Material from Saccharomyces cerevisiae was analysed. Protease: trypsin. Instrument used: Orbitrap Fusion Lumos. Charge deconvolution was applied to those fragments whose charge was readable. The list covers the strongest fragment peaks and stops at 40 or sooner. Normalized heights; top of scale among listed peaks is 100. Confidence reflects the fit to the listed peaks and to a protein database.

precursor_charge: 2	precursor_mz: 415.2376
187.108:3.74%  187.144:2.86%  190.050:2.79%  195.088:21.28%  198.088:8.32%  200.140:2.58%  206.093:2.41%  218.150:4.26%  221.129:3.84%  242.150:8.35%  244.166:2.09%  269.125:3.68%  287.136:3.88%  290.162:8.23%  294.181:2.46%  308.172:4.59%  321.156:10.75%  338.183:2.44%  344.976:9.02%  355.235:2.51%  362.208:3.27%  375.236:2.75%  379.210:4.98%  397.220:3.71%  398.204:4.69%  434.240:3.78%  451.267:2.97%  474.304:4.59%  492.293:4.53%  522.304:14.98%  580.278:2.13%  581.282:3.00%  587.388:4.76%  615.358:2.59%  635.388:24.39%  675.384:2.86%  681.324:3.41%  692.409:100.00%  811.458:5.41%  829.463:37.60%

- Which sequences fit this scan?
  HGLALYR (secure)

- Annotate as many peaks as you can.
  195.088 → b2
242.150 → internal-GLA
290.162 → b3-H2O
308.172 → b3
321.156 → y2-NH3
338.183 → y2
355.235 → internal-GLAL
379.210 → b4
434.240 → y3-NH3
451.267 → y3
492.293 → b5
522.304 → y4
635.388 → y5
675.384 → y6-NH3
692.409 → y6
829.463 → parent

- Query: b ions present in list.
  b2, b3, b4 and b5.

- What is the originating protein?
  Elongator complex protein 1 (IKI3, Q06706), residues 1009 to 1015.

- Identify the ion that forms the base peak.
  Peak m/z 692.409 -> y6: the last 6 residues (GLALYR), charge 1+.

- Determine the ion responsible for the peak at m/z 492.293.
  The peak at m/z 492.293 is the ion b5, which here means the first 5 residues (HGLAL), charge 1+.